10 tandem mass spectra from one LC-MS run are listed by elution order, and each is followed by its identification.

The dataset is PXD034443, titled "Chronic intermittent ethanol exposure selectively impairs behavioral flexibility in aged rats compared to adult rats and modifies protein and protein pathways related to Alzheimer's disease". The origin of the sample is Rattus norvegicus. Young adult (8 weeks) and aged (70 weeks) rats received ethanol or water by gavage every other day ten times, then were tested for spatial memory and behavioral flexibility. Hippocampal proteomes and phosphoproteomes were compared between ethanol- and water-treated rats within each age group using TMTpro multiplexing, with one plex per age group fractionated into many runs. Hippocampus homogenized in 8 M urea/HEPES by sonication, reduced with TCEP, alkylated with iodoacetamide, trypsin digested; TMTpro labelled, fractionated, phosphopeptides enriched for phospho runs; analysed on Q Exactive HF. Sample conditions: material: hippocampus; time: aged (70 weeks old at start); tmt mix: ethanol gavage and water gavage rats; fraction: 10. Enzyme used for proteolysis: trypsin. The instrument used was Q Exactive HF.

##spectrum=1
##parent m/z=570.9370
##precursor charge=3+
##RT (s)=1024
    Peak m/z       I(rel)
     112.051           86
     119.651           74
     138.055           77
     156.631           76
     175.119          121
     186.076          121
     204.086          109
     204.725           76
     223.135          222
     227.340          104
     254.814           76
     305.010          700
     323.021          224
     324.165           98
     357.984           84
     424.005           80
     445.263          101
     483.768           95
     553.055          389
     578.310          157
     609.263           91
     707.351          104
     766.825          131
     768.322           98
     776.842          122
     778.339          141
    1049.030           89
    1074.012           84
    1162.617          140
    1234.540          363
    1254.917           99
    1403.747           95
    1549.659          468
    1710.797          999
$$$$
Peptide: (tmtpro)-GDTEQNDSDNRR
Probability correct: 0.99
Fragment matches: 175.12 is y1+; 223.14 is y3++; 324.17 is y5++; 445.26 is y3+; 578.31 is b3+; 609.26 is y10-NH3++; 707.35 is b4+; 1234.54 is y10+; 1710.80 is precursor+

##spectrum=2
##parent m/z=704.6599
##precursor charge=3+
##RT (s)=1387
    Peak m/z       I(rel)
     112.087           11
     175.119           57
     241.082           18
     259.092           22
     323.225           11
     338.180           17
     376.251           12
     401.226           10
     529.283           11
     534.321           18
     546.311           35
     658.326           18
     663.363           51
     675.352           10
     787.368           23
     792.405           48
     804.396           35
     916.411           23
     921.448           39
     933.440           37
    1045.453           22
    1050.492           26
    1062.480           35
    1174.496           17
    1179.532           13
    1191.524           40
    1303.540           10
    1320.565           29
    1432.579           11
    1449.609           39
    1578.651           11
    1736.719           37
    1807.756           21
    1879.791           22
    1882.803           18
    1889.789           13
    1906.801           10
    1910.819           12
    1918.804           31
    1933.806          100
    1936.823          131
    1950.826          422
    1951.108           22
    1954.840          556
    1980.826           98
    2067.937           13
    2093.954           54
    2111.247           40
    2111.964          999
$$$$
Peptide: (tmtpro)-AGTEEEEEEEEQSRR
Probability correct: 0.99
Fragment matches: 112.09 is R-NH3 immonium; 175.12 is y1+; 338.18 is y5++; 376.25 is b1+; 401.23 is y3-NH3+; 529.28 is y4-NH3+; 534.32 is b3+; 546.31 is y4+; 658.33 is y5-NH3+; 663.36 is b4+; 675.35 is y5+; 787.37 is y6-NH3+; 792.41 is b5+; 804.40 is y6+; 916.41 is y7-NH3+; 921.45 is b6+; 933.44 is y7+; 1045.45 is y8-NH3+; 1050.49 is b7+; 1062.48 is y8+; 1174.50 is y9-NH3+; 1179.53 is b8+; 1191.52 is y9+; 1303.54 is y10-NH3+; 1320.57 is y10+; 1432.58 is y11-NH3+; 1449.61 is y11+; 1578.65 is y12+; 1736.72 is y14+; 2111.96 is precursor+

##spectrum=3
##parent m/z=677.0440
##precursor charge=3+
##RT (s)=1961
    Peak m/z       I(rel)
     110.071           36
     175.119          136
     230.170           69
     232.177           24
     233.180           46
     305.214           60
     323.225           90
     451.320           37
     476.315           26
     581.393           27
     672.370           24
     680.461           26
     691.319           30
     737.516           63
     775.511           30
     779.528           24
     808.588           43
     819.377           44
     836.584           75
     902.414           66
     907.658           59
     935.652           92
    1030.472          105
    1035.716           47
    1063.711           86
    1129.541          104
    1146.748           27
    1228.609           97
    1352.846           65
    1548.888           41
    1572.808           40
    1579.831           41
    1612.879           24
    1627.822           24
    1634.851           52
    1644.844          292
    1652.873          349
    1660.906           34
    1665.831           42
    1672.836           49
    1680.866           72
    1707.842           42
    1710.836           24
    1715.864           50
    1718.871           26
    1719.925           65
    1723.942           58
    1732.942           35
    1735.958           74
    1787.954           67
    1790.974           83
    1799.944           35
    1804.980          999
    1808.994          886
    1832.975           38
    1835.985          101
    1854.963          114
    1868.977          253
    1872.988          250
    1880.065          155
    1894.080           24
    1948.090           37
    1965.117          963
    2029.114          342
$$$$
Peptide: (tmtpro)-K(tmtpro)VVQM(ox)QC(cam)NLER
Probability correct: 0.90
Fragment matches: 175.12 is y1+; 305.21 is intact tag; 691.32 is y5+; 737.52 is b1+; 808.59 is a2+; 819.38 is y6+; 836.58 is b2+; 902.41 is y7-CH4SO+; 907.66 is a3+; 935.65 is b3+; 1030.47 is y8-CH4SO+; 1035.72 is a4+; 1063.71 is b4+; 1129.54 is y9-CH4SO+; 1146.75 is b5-CH4SO+; 1228.61 is y10-CH4SO+; 1548.89 is b8-CH4SO+; 1612.88 is b8+; 2029.11 is precursor+

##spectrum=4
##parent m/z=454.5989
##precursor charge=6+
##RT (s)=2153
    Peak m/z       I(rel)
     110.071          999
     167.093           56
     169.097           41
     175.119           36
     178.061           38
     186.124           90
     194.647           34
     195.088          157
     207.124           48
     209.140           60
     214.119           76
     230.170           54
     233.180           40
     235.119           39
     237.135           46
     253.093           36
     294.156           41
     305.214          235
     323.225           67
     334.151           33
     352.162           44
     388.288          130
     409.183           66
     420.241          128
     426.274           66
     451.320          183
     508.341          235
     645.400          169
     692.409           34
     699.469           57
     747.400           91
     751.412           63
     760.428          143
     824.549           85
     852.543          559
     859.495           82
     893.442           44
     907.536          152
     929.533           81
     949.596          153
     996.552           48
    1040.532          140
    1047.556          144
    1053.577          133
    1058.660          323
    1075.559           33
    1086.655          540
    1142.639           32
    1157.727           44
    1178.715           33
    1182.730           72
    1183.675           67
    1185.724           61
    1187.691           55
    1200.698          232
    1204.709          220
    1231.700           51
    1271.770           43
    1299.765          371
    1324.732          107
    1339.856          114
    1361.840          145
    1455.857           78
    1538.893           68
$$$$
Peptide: (tmtpro)-DK(tmtpro)PHVNVGTIGHVDHGK(tmtpro)
Probability correct: 0.99
Fragment matches: 110.07 is H immonium; 167.09 is internal GH-CO; 186.12 is internal VN-CO; 195.09 is internal GH; 207.12 is internal PH-CO; 209.14 is internal HV-CO; 214.12 is internal VN; 235.12 is internal PH; 237.14 is internal HV; 253.09 is internal DH; 294.16 is internal GHV; 305.21 is intact tag; 352.16 is internal HVD; 409.18 is internal GHVD; 420.24 is b1+; 451.32 is y1+; 508.34 is y2+; 645.40 is y3+; 760.43 is y4+; 824.55 is a2+; 852.54 is b2+; 859.50 is y5+; 949.60 is b3+; 996.55 is y6+; 1053.58 is y7+; 1058.66 is a4+; 1086.66 is b4+; 1157.73 is a5+; 1185.72 is b5+; 1271.77 is a6+; 1299.77 is b6+; 1324.73 is y10+; 1455.86 is b8+; 1538.89 is b9-H2O+

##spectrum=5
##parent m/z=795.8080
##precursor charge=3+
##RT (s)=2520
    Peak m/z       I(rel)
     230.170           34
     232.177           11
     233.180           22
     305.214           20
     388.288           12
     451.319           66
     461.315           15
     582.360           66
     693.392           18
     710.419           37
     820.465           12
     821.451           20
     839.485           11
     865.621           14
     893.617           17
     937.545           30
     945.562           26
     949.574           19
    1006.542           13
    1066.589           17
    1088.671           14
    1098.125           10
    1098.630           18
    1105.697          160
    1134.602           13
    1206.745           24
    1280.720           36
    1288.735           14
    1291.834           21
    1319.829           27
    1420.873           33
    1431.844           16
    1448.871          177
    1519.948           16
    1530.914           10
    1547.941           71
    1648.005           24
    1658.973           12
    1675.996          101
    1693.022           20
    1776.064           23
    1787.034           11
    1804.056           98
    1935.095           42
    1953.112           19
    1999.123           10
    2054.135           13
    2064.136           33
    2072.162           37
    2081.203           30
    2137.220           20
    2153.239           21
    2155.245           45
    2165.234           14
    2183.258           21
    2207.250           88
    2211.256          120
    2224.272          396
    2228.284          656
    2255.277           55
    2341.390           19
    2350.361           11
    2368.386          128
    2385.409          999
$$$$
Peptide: (tmtpro)-RK(tmtpro)PDTIEVQQMK(tmtpro)
Probability correct: 0.99
Fragment matches: 305.21 is intact tag; 451.32 is y1+; 461.32 is b1+; 582.36 is y2+; 693.39 is y3-NH3+; 710.42 is y3+; 820.47 is y4-H2O+; 821.45 is y4-NH3+; 865.62 is a2+; 893.62 is b2+; 937.55 is y5+; 1066.59 is y6+; 1088.67 is b4-NH3+; 1105.70 is b4+; 1206.75 is b5+; 1280.72 is y8+; 1291.83 is a6+; 1319.83 is b6+; 1420.87 is a7+; 1431.84 is b7-NH3+; 1448.87 is b7+; 1519.95 is a8+; 1530.91 is b8-NH3+; 1547.94 is b8+; 1648.01 is a9+; 1658.97 is b9-NH3+; 1676.00 is b9+; 1776.06 is a10+; 1787.03 is b10-NH3+; 1804.06 is b10+; 1935.10 is b11+; 2385.41 is precursor+

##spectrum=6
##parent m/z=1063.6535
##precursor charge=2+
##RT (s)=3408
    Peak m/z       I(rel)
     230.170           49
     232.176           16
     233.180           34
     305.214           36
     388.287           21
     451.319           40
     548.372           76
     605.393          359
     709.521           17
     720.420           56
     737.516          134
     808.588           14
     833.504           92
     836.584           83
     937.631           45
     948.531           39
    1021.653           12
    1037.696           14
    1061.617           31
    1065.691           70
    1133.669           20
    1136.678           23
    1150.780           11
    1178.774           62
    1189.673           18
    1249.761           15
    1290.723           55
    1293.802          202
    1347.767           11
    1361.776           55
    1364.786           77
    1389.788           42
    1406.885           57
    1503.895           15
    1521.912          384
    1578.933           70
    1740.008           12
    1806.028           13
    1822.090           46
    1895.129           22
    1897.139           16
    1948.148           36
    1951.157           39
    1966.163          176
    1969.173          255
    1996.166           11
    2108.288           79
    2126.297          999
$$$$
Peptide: (tmtpro)-K(tmtpro)VTQLDLDGPK(tmtpro)
Probability correct: 0.99
Fragment matches: 305.21 is intact tag; 451.32 is y1+; 548.37 is y2+; 605.39 is y3+; 709.52 is a1+; 720.42 is y4+; 737.52 is b1+; 808.59 is a2+; 833.50 is y5+; 836.58 is b2+; 937.63 is b3+; 948.53 is y6+; 1037.70 is a4+; 1061.62 is y7+; 1065.69 is b4+; 1150.78 is a5+; 1178.77 is b5+; 1189.67 is y8+; 1290.72 is y9+; 1293.80 is b6+; 1389.79 is y10+; 1406.89 is b7+; 1503.90 is b8-H2O+; 1521.91 is b8+; 1578.93 is b9+; 2126.30 is precursor+

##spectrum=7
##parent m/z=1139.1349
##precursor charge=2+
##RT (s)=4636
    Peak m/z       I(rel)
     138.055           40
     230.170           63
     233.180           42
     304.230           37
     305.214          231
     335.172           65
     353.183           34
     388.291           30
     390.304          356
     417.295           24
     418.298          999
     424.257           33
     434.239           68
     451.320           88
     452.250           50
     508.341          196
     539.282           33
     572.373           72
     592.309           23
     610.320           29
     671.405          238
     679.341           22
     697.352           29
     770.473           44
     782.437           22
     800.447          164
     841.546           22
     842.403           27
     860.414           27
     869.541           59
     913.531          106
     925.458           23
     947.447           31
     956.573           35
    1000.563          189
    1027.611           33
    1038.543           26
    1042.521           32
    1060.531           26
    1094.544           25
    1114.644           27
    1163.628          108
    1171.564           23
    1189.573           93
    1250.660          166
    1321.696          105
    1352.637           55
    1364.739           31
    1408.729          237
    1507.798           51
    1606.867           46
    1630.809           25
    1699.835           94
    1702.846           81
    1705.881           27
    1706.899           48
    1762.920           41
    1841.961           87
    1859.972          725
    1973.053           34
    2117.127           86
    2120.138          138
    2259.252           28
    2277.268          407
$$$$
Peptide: (tmtpro)-LPGPTVSASYSLEYGK(tmtpro)
Probability correct: 0.99
Fragment matches: 305.21 is intact tag; 353.18 is internal PGPT; 390.30 is a1+; 418.30 is b1+; 451.32 is y1+; 452.25 is internal PGPTV; 508.34 is y2+; 539.28 is internal PGPTVS; 572.37 is b3+; 671.41 is y3+; 770.47 is b5+; 782.44 is y4-H2O+; 800.45 is y4+; 841.55 is a6+; 869.54 is b6+; 913.53 is y5+; 956.57 is b7+; 1000.56 is y6+; 1027.61 is b8+; 1114.64 is b9+; 1163.63 is y7+; 1250.66 is y8+; 1321.70 is y9+; 1364.74 is b11+; 1408.73 is y10+; 1507.80 is y11+; 1606.87 is b13+; 1762.92 is y14+; 1841.96 is y15-H2O+; 1859.97 is y15+; 2277.27 is precursor+

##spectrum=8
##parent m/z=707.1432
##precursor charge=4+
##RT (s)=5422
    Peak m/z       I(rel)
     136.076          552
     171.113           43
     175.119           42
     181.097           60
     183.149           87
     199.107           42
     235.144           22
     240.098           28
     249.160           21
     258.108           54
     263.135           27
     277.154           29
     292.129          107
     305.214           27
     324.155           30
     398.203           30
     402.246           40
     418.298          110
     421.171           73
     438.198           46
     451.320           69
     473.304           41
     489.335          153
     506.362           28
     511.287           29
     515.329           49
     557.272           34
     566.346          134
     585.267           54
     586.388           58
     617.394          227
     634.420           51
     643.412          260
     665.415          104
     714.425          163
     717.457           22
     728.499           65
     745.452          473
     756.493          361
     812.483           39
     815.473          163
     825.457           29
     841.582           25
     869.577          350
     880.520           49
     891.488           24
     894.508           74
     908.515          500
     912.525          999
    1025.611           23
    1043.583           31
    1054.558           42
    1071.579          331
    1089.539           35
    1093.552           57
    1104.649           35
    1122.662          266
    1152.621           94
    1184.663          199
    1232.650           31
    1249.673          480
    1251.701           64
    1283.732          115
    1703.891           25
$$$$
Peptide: (tmtpro)-LAQQYYLVYQEPIPTAQLVQR
Probability correct: 0.99
Fragment matches: 136.08 is Y immonium; 171.11 is internal PT-CO; 175.12 is y1+; 181.10 is internal PT-H2O; 199.11 is internal PT; 240.10 is internal QE-H2O; 249.16 is internal YL-CO; 258.11 is internal QE; 277.15 is internal YL; 292.13 is internal QY; 305.21 is intact tag; 398.20 is internal PTAQ; 402.25 is y3+; 418.30 is b1+; 421.17 is internal YQE; 489.34 is b2+; 511.29 is internal PTAQL; 515.33 is y4+; 617.39 is b3+; 714.43 is y6+; 717.46 is a4+; 745.45 is b4+; 815.47 is y7+; 880.52 is a5+; 891.49 is b5-NH3+; 894.51 is y8-H2O+; 908.52 is b5+; 912.53 is y8+; 1025.61 is y9+; 1043.58 is a6+; 1054.56 is b6-NH3+; 1071.58 is b6+; 1104.65 is y10-H2O+; 1122.66 is y10+; 1184.66 is b7+; 1251.70 is y11+; 1283.73 is b8+; 1703.89 is b11+

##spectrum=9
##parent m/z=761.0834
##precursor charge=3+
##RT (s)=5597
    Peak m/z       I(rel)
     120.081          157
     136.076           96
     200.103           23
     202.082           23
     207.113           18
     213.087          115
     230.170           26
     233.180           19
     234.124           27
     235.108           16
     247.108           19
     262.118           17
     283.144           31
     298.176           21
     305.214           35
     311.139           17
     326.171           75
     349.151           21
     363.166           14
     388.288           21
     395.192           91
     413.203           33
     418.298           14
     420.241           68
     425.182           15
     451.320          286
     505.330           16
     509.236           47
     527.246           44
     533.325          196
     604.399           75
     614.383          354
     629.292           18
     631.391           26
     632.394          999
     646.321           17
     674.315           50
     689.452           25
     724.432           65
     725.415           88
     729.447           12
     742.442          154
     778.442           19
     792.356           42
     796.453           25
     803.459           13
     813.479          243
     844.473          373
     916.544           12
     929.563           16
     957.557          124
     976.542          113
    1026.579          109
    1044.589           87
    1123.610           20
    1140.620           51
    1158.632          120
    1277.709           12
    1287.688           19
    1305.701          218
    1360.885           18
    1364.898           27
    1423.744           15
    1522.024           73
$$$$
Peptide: (tmtpro)-DLVPDLSNFYAQYK(tmtpro)
Probability correct: 0.99
Fragment matches: 120.08 is F immonium; 136.08 is Y immonium; 200.10 is internal AQ; 202.08 is internal SN; 207.11 is internal YA-CO; 213.09 is internal PD; 234.12 is internal NF-CO; 235.11 is internal YA; 262.12 is internal NF; 283.14 is internal FY-CO; 305.21 is intact tag; 311.14 is internal FY; 326.17 is internal PDL; 349.15 is internal SNF; 363.17 is internal YAQ; 413.20 is internal PDLS; 420.24 is b1+; 425.18 is internal NFY; 451.32 is y1+; 505.33 is a2+; 527.25 is internal PDLSN; 533.33 is b2+; 604.40 is a3+; 614.38 is y2+; 632.39 is b3+; 674.32 is internal PDLSNF; 724.43 is y3-H2O+; 725.42 is y3-NH3+; 729.45 is b4+; 742.44 is y3+; 796.45 is y4-NH3+; 813.48 is y4+; 844.47 is b5+; 929.56 is a6+; 957.56 is b6+; 976.54 is y5+; 1026.58 is b7-H2O+; 1044.59 is b7+; 1123.61 is y6+; 1140.62 is b8-H2O+; 1158.63 is b8+; 1277.71 is a9+; 1287.69 is b9-H2O+; 1305.70 is b9+

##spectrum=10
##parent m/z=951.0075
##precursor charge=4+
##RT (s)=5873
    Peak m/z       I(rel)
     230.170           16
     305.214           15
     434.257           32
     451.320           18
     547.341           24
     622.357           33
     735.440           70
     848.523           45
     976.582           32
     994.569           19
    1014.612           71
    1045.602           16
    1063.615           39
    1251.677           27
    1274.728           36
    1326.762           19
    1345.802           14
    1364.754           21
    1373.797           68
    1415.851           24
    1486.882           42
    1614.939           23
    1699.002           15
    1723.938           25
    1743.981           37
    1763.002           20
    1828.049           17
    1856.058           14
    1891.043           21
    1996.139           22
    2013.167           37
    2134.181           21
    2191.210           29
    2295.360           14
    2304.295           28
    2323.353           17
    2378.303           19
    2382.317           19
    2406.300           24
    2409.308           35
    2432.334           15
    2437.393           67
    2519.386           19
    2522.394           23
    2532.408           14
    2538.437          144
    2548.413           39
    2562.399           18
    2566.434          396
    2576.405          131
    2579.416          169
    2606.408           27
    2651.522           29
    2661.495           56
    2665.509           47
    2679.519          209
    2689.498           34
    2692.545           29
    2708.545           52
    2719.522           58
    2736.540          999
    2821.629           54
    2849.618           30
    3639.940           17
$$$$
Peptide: (tmtpro)-VSMILQSPAFC(cam)EELESM(ox)IQEQFK(tmtpro)K(tmtpro)
Probability correct: 0.90
Fragment matches: 305.21 is intact tag; 451.32 is y1+; 622.36 is b3+; 735.44 is b4+; 848.52 is b5+; 976.58 is b6+; 1045.60 is b7-H2O+; 1063.62 is b7+; 1415.85 is y6+; 1699.00 is y9-CH4SO+; 1763.00 is y9+; 1828.05 is y10-CH4SO+; 2134.18 is y12+